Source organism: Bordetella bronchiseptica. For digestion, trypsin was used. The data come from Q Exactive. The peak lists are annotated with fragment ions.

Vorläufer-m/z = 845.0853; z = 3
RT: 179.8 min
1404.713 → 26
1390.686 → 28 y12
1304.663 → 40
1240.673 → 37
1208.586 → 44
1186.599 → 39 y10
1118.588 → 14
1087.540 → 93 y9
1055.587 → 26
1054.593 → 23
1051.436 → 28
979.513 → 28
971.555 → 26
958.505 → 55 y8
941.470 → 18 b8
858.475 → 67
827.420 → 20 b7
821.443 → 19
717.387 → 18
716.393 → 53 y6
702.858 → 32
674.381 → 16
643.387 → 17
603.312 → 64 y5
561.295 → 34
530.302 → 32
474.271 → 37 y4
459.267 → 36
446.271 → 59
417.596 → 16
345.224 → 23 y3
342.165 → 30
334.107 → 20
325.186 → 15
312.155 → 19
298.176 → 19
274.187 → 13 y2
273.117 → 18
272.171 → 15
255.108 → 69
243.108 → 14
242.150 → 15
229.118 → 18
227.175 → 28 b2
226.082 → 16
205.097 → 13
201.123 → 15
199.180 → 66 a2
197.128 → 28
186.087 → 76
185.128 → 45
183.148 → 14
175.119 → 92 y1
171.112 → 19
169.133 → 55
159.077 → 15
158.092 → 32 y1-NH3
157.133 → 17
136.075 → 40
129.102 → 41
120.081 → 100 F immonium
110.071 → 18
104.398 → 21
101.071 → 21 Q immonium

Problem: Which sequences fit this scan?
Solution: ILDKNNENTTGFVENQIEEAVR
P(correct): 99%

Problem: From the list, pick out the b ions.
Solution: b2, b7 and b8.

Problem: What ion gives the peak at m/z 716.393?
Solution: What appears at m/z 716.393 is y6, namely the last 6 residues (IEEAVR), charge 1+.

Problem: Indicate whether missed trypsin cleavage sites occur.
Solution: missed=1; after K4.